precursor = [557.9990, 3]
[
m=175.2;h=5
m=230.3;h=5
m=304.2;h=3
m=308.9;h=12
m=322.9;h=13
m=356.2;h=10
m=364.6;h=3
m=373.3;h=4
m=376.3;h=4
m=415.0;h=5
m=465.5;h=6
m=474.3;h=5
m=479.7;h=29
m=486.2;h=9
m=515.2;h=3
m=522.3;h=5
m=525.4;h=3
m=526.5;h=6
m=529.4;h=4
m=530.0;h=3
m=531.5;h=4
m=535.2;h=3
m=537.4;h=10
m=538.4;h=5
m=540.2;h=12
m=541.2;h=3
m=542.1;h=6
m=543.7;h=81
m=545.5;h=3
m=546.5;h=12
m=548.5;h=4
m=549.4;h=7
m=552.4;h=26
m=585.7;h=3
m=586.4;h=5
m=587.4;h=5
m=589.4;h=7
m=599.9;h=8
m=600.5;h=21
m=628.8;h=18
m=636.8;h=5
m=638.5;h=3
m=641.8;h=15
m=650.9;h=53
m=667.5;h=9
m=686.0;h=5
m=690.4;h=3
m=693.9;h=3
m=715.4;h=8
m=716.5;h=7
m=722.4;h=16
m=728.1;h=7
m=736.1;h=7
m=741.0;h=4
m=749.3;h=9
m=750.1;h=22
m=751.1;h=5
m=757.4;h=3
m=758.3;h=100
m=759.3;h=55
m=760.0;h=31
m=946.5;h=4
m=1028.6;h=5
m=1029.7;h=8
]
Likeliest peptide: (tmt)-GK(tmt)PSEQLTPTR
Estimated confidence: confident, 99%
Alternatives: nothing close
Formula: C67[13C]8H128N18[15N]2O22
Intensity explained: 36%
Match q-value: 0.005
Source protein: Genetic suppressor element 1 (GSE1, Q14687)
Protein positions: 426-436
Species: Homo sapiens
Neutral mass: 1670.975 Da
Order not fixed by the main ion series: G1-K2, P3-E5, P9-T10
Interpreted peaks: y1 175.2; y3 373.3; y4 474.3; y5 587.4; y6 715.4; y9 1028.6; b2^2 322.9; b5^2 479.7; b6^2 543.7; b7^2 599.9; b8^2 650.9; b10^2 749.3; y3-17 356.2; b8-18^2 or b8-17^2 641.8; parent-18^3 552.4

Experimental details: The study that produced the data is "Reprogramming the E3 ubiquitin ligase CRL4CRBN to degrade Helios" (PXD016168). The sample material stems from Homo sapiens. Experimental condition: run type: fraction series; strain: Jurkat; material: cells; health: T-cell acute lymphoblastic leukemia cell line; time: 4 hours; tmt channels: vehicle (DMSO) x3, ALV1 1 µM, ALV2 1 µM; fraction: 17. The protein sample was treated with trypsin for digestion. Fragment spectra were generated by CID and measured on Orbitrap Fusion Lumos. MS2 resolution: low (0.5 m/z tolerance).